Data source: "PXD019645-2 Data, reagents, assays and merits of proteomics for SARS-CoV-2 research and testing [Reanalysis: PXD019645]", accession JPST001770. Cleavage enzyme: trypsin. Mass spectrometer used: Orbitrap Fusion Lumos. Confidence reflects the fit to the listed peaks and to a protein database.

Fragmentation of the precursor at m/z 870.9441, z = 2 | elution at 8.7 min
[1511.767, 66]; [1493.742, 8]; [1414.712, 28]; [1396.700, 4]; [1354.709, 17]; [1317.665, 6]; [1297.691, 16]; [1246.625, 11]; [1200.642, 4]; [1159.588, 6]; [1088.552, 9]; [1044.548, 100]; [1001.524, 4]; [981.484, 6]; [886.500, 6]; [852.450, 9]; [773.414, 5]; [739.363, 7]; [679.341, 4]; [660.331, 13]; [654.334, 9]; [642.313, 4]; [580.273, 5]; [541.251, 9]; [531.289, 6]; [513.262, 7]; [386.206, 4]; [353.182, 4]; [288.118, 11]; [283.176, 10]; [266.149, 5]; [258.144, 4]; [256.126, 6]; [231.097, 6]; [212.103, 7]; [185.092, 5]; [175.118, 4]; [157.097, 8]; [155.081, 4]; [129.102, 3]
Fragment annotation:
| m/z | ion |
|---|---|
| 129.102 | y1-H2O |
| 157.097 | int SP-CO |
| 185.092 | int SP |
| 212.103 | b3-H2O |
| 258.144 | y2-NH3 |
| 266.149 | int PPA |
| 353.182 | int ASPP |
| 386.206 | y3-NH3 |
| 531.289 | y4 |
| 642.313 | y5-H2O |
| 660.331 | y5 |
| 773.414 | y6 |
| 886.500 | y7 |
| 1001.524 | y8 |
| 1088.552 | y9 |
| 1159.588 | y10 |
| 1246.625 | y11 |
| 1317.665 | y12 |
| 1396.700 | y13-H2O |
| 1414.712 | y13 |
| 1493.742 | y14-H2O |
| 1511.767 | y14 |
Best hit: AASPPASASDLIEQQQK, 99%
Modified residues: none; Formula: C73H121N21O28; Calculated mass: 1739.8690 Da; Precursor error: +2.7 ppm; Intensity explained: 48%; Bonds covered: 11 of 16; Neutral mass: 1739.874 Da